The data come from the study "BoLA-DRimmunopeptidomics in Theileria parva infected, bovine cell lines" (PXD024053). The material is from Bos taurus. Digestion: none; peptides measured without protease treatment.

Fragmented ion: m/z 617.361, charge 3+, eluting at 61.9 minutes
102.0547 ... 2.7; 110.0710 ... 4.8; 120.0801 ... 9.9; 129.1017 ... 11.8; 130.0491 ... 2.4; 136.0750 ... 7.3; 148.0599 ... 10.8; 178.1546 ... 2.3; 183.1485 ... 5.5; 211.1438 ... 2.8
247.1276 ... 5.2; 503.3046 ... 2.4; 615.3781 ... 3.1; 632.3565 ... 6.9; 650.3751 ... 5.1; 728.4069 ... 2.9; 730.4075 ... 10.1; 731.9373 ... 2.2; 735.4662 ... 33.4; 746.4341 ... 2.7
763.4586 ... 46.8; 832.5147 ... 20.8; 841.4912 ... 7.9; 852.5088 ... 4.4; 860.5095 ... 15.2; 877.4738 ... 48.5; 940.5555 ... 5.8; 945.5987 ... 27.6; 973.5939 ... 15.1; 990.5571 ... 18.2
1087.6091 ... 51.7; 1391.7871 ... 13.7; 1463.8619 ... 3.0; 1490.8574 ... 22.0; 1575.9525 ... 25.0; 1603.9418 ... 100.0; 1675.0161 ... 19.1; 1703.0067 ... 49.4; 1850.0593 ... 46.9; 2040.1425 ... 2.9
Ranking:
#1 AFRKFLPLFDRVLVE 99%
Molecular formula: C90H140N22O20
Explained intensity: 91%
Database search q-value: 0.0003
Organism: Bos taurus
Neutral mass: 1849.061 Da
Stretches of unproven order: A1-K4
Fragment matches: 148.0599 [y1], 247.1276 [y2], 615.3781 [y5], 730.4075 [y6], 877.4738 [y7], 990.5571 [y8], 1087.6091 [y9], 503.3046 [b4], 650.3751 [b5], 763.4586 [b6], 860.5095 [b7], 973.5939 [b8], 1391.7871 [b11], 1490.8574 [b12], 1603.9418 [b13], 1703.0067 [b14], 130.0491 [y1-H2O], 746.4341 [b6-NH3], 735.4662 [a6], 832.5147 [a7], 945.5987 [a8], 1575.9525 [a13], 1675.0161 [a14], 1850.0593 [precursor], 183.1485 [internal LP-CO], 211.1438 [internal LP], 728.4069 [internal PLFDRV], 102.0547 [Imm-E], 120.0801 [Imm-F]